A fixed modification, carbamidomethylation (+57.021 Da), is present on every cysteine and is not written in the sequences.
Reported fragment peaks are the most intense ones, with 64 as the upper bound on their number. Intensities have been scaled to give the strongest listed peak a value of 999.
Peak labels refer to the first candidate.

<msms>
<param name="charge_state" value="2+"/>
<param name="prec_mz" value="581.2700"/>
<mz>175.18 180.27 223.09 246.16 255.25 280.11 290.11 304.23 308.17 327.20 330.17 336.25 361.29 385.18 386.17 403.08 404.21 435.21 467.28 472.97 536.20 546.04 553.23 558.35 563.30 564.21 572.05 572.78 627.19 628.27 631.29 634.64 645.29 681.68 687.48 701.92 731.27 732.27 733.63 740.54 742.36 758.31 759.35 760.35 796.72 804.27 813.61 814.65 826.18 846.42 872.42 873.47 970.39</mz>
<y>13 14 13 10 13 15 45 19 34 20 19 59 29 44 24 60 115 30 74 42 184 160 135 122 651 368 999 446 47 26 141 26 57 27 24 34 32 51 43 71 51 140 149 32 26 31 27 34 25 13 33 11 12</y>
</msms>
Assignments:
p-H2O²⁺ 572.05
y6 759.35
y5 631.29
b6 758.31
y3 404.21
b3 403.08
b5 645.29
y6-NH3 742.36
b5-H2O 627.19
y2 290.11
b3-H2O 385.18
b7 872.42
y6 iso1 760.35
y1 175.18
b8-NH3 970.39
b7 iso1 873.47
Putative peptide: [Delta:H(2)C(2)]-QTM[Oxidation]QNLNDR [90%]
PTMs: an acetaldehyde adduct on the N-terminus and oxidation on M3; Theoretical neutral mass: 1160.5244 Da; Precursor mass error: +0.9 ppm; Share of listed intensity explained: 40%; Backbone bonds with an ion: 6 of 8; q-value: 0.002; Order not shown by the fragments: Q1-M3

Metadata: Peptides were produced with trypsin as the protease. Instrument: LTQ Orbitrap Velos. Fragment masses are of low resolution, good to about 0.5 m/z.